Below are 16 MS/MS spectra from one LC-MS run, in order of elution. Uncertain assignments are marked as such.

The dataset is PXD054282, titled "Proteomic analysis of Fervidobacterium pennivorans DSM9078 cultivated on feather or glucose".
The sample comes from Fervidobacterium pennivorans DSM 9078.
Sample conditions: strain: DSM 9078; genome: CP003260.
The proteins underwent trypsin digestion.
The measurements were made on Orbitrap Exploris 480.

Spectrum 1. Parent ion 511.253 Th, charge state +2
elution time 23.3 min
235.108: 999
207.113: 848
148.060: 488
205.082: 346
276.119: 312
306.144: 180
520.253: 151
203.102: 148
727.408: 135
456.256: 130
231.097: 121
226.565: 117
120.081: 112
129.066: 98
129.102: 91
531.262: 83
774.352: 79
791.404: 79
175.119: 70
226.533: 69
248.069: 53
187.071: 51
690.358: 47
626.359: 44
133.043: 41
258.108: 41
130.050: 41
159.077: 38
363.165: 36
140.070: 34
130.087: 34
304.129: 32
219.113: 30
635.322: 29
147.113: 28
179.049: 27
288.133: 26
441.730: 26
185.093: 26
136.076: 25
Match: TETGLPTM(ox)R
Probability correct: 70%
Labelled peaks:
520.253: y4
203.102: a2
727.408: y7-CH4SO
456.256: y4-CH4SO
231.097: b2
791.404: y7
175.119: y1
690.358: y6
626.359: y6-CH4SO

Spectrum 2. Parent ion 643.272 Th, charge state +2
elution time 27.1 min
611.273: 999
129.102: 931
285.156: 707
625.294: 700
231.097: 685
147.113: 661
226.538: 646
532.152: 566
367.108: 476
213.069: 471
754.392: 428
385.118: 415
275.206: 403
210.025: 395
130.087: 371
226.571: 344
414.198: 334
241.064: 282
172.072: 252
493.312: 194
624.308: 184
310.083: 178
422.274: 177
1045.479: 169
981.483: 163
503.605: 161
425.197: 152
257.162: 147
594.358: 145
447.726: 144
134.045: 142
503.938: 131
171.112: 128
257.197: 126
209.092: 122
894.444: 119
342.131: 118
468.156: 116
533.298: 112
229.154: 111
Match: C(pyrocam)PSGM(ox)C(cam)TAFKK
Probability correct: 75%
Labelled peaks:
611.273: parent-CH4SO²⁺
129.102: y1-H2O
147.113: y1
532.152: b5
367.108: b4-H2O
213.069: a2
754.392: y6
385.118: b4
275.206: y2
130.087: y1-NH3
241.064: b2
493.312: y4
310.083: b3-H2O
422.274: y3
1045.479: y9
981.483: y9-CH4SO
594.358: y5
257.197: y2-H2O
894.444: y8-CH4SO
468.156: b5-CH4SO

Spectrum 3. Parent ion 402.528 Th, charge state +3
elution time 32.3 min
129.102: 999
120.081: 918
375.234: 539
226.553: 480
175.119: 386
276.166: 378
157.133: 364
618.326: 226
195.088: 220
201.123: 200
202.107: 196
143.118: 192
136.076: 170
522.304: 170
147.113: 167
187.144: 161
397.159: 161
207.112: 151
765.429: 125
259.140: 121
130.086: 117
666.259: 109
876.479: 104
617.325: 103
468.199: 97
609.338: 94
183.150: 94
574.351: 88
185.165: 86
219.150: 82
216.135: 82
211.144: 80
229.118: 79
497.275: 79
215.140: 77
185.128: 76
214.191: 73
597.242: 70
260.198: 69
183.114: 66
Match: GHW(ox)AESFVTR
Probability correct: 75%
Labelled peaks:
120.081: F immonium
375.234: y3
175.119: y1
276.166: y2
195.088: b2
201.123: int VT
522.304: y4
397.159: b3
259.140: y2-NH3
666.259: b6-H2O
468.199: b4
609.338: y5
597.242: b5
183.114: int VT-H2O

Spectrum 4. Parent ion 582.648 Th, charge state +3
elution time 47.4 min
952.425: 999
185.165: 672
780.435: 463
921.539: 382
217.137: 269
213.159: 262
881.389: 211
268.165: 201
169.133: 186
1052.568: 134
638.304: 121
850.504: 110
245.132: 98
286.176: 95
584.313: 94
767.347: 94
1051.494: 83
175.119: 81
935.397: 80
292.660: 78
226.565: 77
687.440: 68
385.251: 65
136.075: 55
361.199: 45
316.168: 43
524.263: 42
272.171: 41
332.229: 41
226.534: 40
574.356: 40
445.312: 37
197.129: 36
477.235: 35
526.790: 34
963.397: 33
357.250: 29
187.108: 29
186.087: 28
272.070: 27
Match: SSM(ox)EKIMAYIEIGKK at M+2
Probability correct: 90%
Residues whose order the peaks leave open: S1-I6, G13-K15
Labelled peaks:
921.539: y8
850.504: y7
687.440: y6
136.075: Y immonium
332.229: y3
574.356: y5
445.312: y4
526.790: y9²⁺

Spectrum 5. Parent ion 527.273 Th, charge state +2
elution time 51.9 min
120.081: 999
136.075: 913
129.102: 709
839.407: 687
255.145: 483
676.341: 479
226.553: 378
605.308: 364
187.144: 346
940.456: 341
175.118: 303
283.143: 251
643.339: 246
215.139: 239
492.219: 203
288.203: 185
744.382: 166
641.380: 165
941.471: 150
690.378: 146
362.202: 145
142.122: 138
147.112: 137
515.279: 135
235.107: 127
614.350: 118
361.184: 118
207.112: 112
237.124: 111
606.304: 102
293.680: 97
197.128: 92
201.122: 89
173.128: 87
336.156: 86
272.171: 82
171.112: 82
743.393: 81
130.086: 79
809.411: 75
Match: ITYALMGRE
Probability correct: 99%
Residues whose order the peaks leave open: G7-E9
Labelled peaks:
136.075: Y immonium
839.407: y7
676.341: y6
605.308: y5
187.144: a2
940.456: y8
215.139: b2
492.219: y4
361.184: y3
197.128: b2-H2O
336.156: int TYA

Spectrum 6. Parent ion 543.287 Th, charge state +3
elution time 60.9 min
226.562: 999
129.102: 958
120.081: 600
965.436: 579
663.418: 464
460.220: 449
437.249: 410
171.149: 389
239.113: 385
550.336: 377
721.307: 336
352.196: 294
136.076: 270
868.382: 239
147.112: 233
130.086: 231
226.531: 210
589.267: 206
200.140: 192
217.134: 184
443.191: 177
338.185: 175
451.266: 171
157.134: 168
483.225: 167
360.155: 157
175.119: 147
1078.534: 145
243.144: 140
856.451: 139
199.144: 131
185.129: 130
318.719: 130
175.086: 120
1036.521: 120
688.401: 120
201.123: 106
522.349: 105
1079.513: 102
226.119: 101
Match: VVTHILPFDQW(ox)EK
Probability correct: 70%
Labelled peaks:
129.102: y1-H2O
120.081: F immonium
965.436: y7
663.418: b6
460.220: y3-H2O
437.249: b4
171.149: a2
239.113: int TH
550.336: b5
721.307: y5
352.196: int THI
868.382: y6
147.112: y1
130.086: y1-NH3
589.267: y4-NH3
338.185: int VTH
451.266: int VTHI
483.225: y7²⁺
360.155: int PFD
1078.534: y8
199.144: b2
201.123: int VT

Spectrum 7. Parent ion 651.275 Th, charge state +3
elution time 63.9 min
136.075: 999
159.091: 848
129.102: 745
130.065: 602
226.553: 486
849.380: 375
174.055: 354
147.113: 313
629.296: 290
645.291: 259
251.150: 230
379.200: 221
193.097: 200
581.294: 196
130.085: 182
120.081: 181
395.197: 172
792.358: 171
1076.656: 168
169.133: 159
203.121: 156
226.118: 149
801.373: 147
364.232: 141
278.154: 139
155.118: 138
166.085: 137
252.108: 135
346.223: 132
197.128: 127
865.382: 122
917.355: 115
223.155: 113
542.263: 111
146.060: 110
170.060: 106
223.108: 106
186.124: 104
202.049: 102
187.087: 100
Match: VM(ox)NHSW(diox)GGWGYSYTMK
Probability correct: 70%
Labelled peaks:
136.075: Y immonium
159.091: W immonium
129.102: y1-H2O
849.380: y7
147.113: y1
629.296: y5
379.200: y3
130.085: y1-NH3
792.358: y6
278.154: y2
917.355: b8
542.263: y4

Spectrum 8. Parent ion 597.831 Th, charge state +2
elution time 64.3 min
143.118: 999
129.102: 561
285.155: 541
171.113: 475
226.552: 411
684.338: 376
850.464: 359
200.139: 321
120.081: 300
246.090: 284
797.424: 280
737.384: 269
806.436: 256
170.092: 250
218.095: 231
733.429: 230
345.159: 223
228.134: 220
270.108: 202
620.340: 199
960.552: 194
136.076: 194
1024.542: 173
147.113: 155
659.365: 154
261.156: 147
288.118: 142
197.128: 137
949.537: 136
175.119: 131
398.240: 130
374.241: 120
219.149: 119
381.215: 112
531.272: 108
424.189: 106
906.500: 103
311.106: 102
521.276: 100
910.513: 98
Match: AVNLIYM(ox)LNK
Probability correct: 99%
Residues whose order the peaks leave open: A1-V2
Labelled peaks:
143.118: a2
129.102: y1-H2O
285.155: b3
171.113: b2
684.338: y5
200.139: int NL-CO
797.424: y6
733.429: y6-CH4SO
228.134: int NL
620.340: y5-CH4SO
960.552: y8-CH4SO
136.076: Y immonium
1024.542: y8
147.113: y1
261.156: y2
398.240: b4
374.241: y3
381.215: b4-NH3
424.189: int IYM(ox)
311.106: int YM(ox)
521.276: y4
910.513: y7

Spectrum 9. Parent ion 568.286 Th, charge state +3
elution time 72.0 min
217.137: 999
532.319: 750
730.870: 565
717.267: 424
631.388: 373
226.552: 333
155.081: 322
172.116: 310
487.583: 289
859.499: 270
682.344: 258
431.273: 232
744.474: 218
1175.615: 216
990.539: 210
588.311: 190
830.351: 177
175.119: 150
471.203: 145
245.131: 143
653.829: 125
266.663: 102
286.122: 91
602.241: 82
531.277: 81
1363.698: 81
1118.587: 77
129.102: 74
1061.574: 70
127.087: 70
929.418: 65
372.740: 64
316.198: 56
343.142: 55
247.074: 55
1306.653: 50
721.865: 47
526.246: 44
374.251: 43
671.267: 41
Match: no peptide assigned

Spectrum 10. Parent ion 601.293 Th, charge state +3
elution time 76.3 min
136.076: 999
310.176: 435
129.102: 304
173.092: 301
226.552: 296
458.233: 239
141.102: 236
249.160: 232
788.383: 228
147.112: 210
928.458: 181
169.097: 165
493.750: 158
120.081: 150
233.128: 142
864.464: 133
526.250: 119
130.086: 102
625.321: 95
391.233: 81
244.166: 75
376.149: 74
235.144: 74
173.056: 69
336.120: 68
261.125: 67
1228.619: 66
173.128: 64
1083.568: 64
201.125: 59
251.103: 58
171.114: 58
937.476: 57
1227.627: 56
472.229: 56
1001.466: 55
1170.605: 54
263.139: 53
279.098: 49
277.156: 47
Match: APYDGAGSLT(-h2o)VYVTDYK
Probability correct: 70%
Lower-ranked matches: APYDGAGS(-h2o)LTVYVTDYK, 10%
Labelled peaks under the best match:
136.076: Y immonium
310.176: y2
129.102: y1-H2O
141.102: a2
788.383: y6
147.112: y1
169.097: b2
233.128: int PY-CO
526.250: y4
130.086: y1-NH3
625.321: y5
376.149: int PYD
235.144: int VY-CO
173.056: int DG
336.120: int YDG
261.125: int PY
173.128: int SL-CO
1083.568: y9
201.125: int SL
251.103: int YD-CO
1227.627: y11
1170.605: y10
263.139: int VY
279.098: int YD

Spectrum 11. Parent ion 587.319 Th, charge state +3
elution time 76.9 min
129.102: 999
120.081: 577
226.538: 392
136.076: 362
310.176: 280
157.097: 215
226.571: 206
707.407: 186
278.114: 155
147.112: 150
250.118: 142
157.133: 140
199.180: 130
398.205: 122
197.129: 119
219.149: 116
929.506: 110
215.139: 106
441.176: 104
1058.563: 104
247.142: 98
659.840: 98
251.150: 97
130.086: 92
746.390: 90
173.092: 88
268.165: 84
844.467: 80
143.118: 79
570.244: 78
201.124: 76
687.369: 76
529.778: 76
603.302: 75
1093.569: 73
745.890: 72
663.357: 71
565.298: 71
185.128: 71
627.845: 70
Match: GVLTAIM(ox)VDHPVIHLE
Probability correct: 99%
Residues whose order the peaks leave open: G1-V2, T4-A5, V8-D9, P11-I13, H14-E16
Labelled peaks:
129.102: a2
157.097: b2
707.407: y6
398.205: y3
1058.563: y9
247.142: y4-H2O²⁺
659.840: y11²⁺
746.390: y13²⁺ M+1
844.467: y7
529.778: y9²⁺
603.302: y10²⁺
745.890: y13²⁺
627.845: y11-CH4SO²⁺

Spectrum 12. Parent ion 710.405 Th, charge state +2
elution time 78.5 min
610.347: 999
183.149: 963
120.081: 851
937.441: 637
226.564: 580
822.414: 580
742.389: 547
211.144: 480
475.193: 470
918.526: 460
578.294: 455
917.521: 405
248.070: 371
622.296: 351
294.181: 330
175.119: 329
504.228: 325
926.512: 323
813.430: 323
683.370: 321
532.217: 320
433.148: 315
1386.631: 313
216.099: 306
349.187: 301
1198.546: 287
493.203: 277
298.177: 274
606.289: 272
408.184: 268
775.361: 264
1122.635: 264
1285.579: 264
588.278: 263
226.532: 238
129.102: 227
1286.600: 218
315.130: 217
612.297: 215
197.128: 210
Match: TVPPVIAPLPEMR
Probability correct: 99%
Residues whose order the peaks leave open: T1-V2, P4-V5, P8-M12
Labelled peaks:
610.347: y11²⁺
742.389: y6
175.119: y1
926.512: y8
813.430: y7
298.177: b3
1122.635: y10

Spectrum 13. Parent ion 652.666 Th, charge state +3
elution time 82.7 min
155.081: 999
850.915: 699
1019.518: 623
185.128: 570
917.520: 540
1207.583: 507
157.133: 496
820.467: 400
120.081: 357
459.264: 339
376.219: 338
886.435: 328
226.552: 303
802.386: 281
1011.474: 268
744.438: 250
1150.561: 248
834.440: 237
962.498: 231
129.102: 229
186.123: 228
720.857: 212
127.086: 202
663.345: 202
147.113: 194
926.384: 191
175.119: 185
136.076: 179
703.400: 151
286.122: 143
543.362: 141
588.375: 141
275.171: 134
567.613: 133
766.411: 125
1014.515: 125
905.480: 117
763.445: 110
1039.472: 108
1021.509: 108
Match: ALAPYDGESIPGGYAIALR with a sodium ion in place of a proton (+21.982 Da) (unlocalised)
Probability correct: 90%
Labelled peaks:
155.081: int PG
850.915: y16²⁺
185.128: b2
917.520: y9
157.133: a2
820.467: y8
459.264: y9²⁺
886.435: y17²⁺
802.386: y15²⁺
1011.474: a10
720.857: y14²⁺
127.086: int PG-CO
663.345: y13²⁺
926.384: b9
175.119: y1
136.076: Y immonium
543.362: y5
567.613: y16³⁺
763.445: y7
1039.472: b10

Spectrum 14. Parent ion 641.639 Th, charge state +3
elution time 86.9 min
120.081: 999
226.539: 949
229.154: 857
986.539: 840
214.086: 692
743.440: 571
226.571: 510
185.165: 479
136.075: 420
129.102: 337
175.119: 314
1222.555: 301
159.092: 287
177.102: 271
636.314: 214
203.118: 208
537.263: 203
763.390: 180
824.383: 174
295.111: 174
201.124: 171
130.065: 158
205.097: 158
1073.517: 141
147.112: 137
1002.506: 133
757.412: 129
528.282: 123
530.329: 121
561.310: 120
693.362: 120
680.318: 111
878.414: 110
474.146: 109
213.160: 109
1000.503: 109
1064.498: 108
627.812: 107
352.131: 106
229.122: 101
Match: VLM(ox)GFHGTWDW(ox)SWIR
Probability correct: 70%
Labelled peaks:
120.081: F immonium
185.165: a2
175.119: y1
1222.555: y9
159.092: W immonium
763.390: y5
561.310: y4
680.318: y10²⁺
878.414: y6
213.160: b2
1064.498: y7
352.131: int M(ox)GF

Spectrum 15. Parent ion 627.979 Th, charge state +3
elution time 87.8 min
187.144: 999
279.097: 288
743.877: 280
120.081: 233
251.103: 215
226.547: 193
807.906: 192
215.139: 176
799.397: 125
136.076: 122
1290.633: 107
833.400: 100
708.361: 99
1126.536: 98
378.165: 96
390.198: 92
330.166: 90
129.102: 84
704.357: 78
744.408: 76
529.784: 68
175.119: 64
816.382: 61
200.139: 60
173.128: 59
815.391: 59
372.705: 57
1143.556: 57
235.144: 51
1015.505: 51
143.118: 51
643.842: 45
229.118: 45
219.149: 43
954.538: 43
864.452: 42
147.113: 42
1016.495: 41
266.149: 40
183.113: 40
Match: TLDYVFQT(-h2o)VESNINEK
Probability correct: 85%
Residues whose order the peaks leave open: T1-L2, Y4-V5, T8-V9, S11-I13, N14-E15
Labelled peaks:
187.144: a2
279.097: int DY
120.081: F immonium
251.103: int DY-CO
215.139: b2
136.076: Y immonium
1290.633: y11
833.400: y7
1126.536: y10-NH3
378.165: int DYV
390.198: y3
330.166: b3
129.102: y1-H2O
704.357: y6
815.391: y7-H2O
1143.556: y10
1015.505: y9
229.118: int LD
147.113: y1
183.113: int T(-h2o)V

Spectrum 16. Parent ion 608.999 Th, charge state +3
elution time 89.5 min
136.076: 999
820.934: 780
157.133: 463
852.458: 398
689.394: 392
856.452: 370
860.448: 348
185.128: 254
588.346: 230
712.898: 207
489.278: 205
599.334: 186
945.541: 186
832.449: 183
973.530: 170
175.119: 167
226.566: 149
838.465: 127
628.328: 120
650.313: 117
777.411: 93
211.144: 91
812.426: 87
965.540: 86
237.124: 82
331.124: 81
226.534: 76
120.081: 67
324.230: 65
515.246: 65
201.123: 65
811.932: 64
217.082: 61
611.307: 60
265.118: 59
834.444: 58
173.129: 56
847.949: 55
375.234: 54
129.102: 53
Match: no confident match